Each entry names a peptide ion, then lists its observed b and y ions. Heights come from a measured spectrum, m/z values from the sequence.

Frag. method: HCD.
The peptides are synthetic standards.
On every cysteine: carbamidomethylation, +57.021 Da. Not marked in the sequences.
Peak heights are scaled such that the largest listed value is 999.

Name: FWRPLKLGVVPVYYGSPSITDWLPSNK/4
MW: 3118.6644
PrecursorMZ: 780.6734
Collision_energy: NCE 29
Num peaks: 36
147.113 50 y1
261.156 90 y2
334.155 20 b2
348.188 70 y3
445.241 999 y4
471.290 10 b7(2+)
490.256 120 b3
549.335 30 b9(2+)
558.325 180 y5
592.671 10 b15(3+)
598.869 90 b10(2+)
621.682 20 b16(3+)
629.327 250 y11(2+)
647.395 30 b11(2+)
672.843 20 y12(2+)
696.929 170 b12(2+)
744.404 140 y6
754.421 30 b20(3+)
778.461 300 b13(2+)
807.434 10 y22(3+)
859.431 170 y7
859.993 70 b14(2+)
888.503 110 b15(2+)
932.019 240 b16(2+)
960.479 310 y8
962.478 40 y17(2+)
1024.062 120 b18(2+)
1073.563 80 y9
1080.604 30 b19(2+)
1097.662 20 b9
1160.595 70 y10
1188.641 140 b21(2+)
1196.730 90 b10
1257.647 90 y11
1281.681 20 b22(2+)
1392.851 10 b12

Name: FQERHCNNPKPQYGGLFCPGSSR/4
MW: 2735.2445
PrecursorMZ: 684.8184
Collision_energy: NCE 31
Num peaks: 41
136.073 40 Imm-Y
175.119 30 y1
252.132 160 y5(2+)
262.151 10 y2
276.134 10 b2
332.148 70 y6(2+)
349.183 30 y3
406.204 120 y4
429.687 10 b6(2+)
486.709 10 b7(2+)
503.257 999 y5
543.730 90 b8(2+)
561.278 40 b4
586.271 20 b14(3+)
592.257 10 b9(2+)
600.777 20 y11(2+)
605.278 50 b15(3+)
642.972 30 b16(3+)
656.304 40 b10(2+)
663.288 340 y6
698.337 40 b5
713.333 30 y13(2+)
768.860 30 b12(2+)
810.356 220 y7
821.046 20 y21(3+)
825.906 20 y15(2+)
850.392 40 b13(2+)
863.733 10 y22(3+)
907.413 270 b15(2+)
923.440 10 y8
963.955 320 b16(2+)
972.410 30 b7
980.462 30 y9
1019.965 10 y18(2+)
1037.483 220 y10
1086.453 100 b8
1117.505 20 b18(2+)
1183.506 20 b9
1200.547 60 y11
1311.601 50 b10
1425.658 20 y13

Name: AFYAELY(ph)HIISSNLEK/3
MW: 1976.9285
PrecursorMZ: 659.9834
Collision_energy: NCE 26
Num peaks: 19
147.113 30 y1
219.113 200 b2
276.155 20 y2
382.176 100 b3
453.213 30 b4
520.790 10 y9(2+)
582.256 10 b5
590.314 10 y5
642.305 110 y10(2+)
677.346 130 y6
698.847 190 y11(2+)
763.369 310 y12(2+)
790.430 70 y7
798.887 689 y13(2+)
880.419 999 y14(2+)
903.515 10 y8
953.953 30 y15(2+)
1040.573 20 y9
1283.603 20 y10

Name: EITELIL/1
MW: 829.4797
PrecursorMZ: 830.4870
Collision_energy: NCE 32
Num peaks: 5
243.134 430 b2
245.186 70 y2
344.182 929 b3
473.224 999 b4
586.308 440 b5